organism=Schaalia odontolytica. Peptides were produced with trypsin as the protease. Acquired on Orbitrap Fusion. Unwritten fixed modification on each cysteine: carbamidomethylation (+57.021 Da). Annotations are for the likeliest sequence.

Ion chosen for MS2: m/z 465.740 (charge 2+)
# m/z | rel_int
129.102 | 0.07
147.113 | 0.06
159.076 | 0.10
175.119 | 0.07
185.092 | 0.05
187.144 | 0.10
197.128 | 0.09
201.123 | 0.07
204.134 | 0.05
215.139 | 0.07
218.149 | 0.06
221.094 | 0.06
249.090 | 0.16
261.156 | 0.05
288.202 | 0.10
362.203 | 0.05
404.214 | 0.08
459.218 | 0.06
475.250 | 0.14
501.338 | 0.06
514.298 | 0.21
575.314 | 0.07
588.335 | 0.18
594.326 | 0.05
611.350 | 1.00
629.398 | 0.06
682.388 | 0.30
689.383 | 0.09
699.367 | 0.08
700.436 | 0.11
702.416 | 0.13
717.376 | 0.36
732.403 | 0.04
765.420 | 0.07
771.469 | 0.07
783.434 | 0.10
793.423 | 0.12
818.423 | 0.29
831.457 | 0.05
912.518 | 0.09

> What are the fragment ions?
175.119 y1, 288.202 y2, 514.298 y4, 611.350 y5, 682.388 y6, 783.434 y7, 249.090 b2, 594.326 y5-NH3, 765.420 y7-H2O, 185.092 b2-CH4SO, 221.094 a2

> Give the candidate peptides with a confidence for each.
M[+15.9949]TAPPELR - secure

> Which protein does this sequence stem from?
NDP-hexose 4-ketoreductase (CYJ22_02020, A0A2I1I2D4), residues 422 to 429; it is shared, with other genes numbering 4.

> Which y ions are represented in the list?
y1, y2, y4, y5, y6 and y7.

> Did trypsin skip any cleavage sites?
The peptide contains none.